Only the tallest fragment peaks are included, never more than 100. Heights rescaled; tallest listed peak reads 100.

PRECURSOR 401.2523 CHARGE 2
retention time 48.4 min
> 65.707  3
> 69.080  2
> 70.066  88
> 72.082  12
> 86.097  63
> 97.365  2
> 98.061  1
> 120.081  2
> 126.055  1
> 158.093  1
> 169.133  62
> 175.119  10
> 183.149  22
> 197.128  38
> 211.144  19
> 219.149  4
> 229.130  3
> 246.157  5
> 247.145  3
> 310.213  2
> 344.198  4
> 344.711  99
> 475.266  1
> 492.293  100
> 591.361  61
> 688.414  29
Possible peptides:
#1 LPVFVAR (almost certain, 99%)
Error: -1.0 ppm
Explained intensity: 99%
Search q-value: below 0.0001
From protein: Flavin-dependent thymidylate synthase (thyX, A1B0K1)
Protein positions: 111-117
Neutral mass: 800.490 Da
Residues whose order the peaks leave open: F4-V5
Matched peaks:
mz,ion
70.07,immonium P
72.08,immonium V
86.10,immonium L/I
120.08,immonium F
158.09,y1-NH3
169.13,PV-CO internal
175.12,y1
183.15,a2
197.13,PV internal
211.14,b2
219.15,VF-CO internal
229.13,y2-NH3
246.16,y2
247.15,VF internal
310.21,b3
344.20,PVF internal
344.71,y6 2+
475.27,y4-NH3
492.29,y4
591.36,y5
688.41,y6

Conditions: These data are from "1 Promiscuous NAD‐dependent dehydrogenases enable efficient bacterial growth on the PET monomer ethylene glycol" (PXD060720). This sample is of Paracoccus denitrificans SD1 origin. Experimental condition: material: cells. Cleaved with trypsin. The instrument in this experiment was Orbitrap Exploris 480; ions were fragmented by HCD.